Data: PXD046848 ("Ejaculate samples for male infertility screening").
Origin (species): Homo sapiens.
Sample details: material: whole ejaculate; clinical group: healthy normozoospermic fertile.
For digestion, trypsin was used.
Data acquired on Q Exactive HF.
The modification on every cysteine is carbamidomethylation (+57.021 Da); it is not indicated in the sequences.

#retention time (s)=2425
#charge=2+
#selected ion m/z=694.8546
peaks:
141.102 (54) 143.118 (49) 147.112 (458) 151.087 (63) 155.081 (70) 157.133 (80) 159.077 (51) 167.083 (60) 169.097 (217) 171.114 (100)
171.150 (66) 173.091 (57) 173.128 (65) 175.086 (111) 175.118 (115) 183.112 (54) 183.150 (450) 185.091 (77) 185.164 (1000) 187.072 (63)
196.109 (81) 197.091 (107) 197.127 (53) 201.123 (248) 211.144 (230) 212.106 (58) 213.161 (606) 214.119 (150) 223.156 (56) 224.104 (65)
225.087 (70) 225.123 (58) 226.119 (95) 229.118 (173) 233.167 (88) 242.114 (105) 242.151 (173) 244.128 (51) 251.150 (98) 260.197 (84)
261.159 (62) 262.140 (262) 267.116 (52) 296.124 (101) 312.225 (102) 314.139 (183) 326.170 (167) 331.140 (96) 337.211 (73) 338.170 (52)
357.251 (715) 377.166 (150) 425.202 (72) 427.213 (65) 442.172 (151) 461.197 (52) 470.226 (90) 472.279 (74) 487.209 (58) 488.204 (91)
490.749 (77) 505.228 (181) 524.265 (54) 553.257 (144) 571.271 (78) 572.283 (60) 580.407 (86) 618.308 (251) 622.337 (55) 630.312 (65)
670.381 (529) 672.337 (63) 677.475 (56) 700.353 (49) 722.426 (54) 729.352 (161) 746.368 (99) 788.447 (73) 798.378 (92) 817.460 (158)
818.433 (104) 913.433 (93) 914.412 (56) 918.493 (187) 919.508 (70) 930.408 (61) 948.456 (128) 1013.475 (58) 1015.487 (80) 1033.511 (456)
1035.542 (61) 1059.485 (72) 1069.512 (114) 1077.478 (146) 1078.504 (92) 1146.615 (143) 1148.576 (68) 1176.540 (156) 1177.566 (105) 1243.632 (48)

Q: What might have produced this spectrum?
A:
- LVVEW(ox)QLQDDK [90%]

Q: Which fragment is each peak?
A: a2 (185.164), b2 (213.161), y1 (147.112), y2 (262.140), y5 (618.308), y4 (505.228), y6-NH3 (729.352), y9 (1176.540), y3 (377.166), y8 (1077.478), y7 (948.456), b3 (312.225), y6 (746.368), y4-NH3 (488.204), y8-H2O (1059.485), internal W(ox)QLQ (572.283), y4-H2O (487.209), y2-H2O (244.128)

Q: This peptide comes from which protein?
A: NPC intracellular cholesterol transporter 2 (NPC2, P61916), residues 124 to 134.

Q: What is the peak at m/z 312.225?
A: The ion at m/z 312.225 is b3, corresponding to the first 3 residues (LVV), charge 1+.